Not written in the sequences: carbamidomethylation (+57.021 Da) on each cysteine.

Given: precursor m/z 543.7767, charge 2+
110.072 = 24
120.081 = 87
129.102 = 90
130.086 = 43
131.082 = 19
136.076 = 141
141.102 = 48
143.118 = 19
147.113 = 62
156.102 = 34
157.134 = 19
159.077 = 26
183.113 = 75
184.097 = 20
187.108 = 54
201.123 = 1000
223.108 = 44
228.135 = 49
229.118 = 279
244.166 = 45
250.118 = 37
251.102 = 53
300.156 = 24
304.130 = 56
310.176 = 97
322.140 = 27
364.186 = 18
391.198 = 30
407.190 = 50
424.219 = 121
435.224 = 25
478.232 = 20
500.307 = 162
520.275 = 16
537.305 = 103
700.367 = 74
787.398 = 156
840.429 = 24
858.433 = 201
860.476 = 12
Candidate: DLASYLNYK [99%]
Formula: C50H75N11O16
Explained intensity: 82%
Bonds covered: 7 of 8
Protein: Transmembrane protein 214 (TMEM214, Q6NUQ4)
Position in protein: 144-152
Fragment annotation: 129.102 = y1-H2O; 130.086 = y1-NH3; 131.082 = internal-AS-CO; 136.076 = Imm-Y; 147.113 = y1; 159.077 = internal-AS; 201.123 = a2; 223.108 = internal-SY-CO; 228.135 = internal-LN; 229.118 = b2; 251.102 = internal-SY; 300.156 = b3; 304.130 = internal-ASY-H2O; 310.176 = y2; 322.140 = internal-ASY; 364.186 = internal-SYL; 391.198 = internal-YLN; 407.190 = y3-NH3; 424.219 = y3; 435.224 = internal-LASY; 478.232 = internal-SYLN; 520.275 = y4-NH3; 537.305 = y4; 700.367 = y5; 787.398 = y6; 840.429 = y7-H2O; 858.433 = y7

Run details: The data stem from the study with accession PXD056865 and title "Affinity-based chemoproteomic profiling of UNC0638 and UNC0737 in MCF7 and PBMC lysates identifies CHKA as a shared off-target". The sample under study is from Homo sapiens. Sample details: strain: MCF7; material: whole cell lysate; extract: affinity pull-down on immobilised UNC0965 (biotinylated UNC0638). enzyme=trypsin. These spectra were measured on Q Exactive. Note that fragments of known charge are reported as if singly charged.